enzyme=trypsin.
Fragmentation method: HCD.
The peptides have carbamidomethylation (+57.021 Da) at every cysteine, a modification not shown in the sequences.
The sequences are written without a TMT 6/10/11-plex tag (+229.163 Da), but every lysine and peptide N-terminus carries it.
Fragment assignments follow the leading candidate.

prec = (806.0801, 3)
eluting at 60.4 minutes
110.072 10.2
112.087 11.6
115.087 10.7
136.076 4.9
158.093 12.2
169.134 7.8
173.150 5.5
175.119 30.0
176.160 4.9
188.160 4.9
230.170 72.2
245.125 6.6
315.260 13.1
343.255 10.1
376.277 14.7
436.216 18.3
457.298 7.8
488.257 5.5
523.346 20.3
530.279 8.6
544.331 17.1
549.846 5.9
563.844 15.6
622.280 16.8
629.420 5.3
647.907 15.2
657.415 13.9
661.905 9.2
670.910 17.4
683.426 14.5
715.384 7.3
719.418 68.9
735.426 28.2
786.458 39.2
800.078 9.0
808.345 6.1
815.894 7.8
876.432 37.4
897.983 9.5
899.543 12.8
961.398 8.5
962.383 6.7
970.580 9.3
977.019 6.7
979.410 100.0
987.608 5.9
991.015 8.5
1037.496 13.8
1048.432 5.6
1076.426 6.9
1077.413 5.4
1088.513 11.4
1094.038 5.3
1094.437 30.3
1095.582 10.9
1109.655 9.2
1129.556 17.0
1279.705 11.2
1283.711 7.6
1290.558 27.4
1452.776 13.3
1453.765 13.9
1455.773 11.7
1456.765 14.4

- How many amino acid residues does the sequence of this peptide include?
  Length: 21 residues.

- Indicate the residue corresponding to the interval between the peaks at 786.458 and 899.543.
  The separation is 113.085, consistent with leucine or isoleucine (L/I) at residue mass 113.084.

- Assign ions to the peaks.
  112.09 imm R-NH3 | 158.09 y1-NH3 | 175.12 y1 | 230.17 cleaved tag | 245.13 y2-NH3 | 315.26 a1 | 343.26 b1 | 436.22 y4 | 457.30 b2 | 544.33 b3 | 563.84 b8^2 | 622.28 y6 | 629.42 a4 | 657.42 b4 | 661.91 b10^2 | 719.42 b11^2 | 786.46 b5 | 800.08 precursor-H2O^3 | 808.35 y8 | 815.89 y16^2 | 897.98 b15^2 | 899.54 b6 | 961.40 y10-H2O | 962.38 y10-NH3 | 970.58 b7 | 979.41 y10 | 991.02 b17^2 | 1037.50 y20^2 | 1076.43 y11-H2O | 1077.41 y11-NH3 | 1094.44 y11 | 1109.66 b8-NH3 | 1290.56 y13

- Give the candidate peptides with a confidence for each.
  - INSIELARPVDGNGEGESSSR 0.99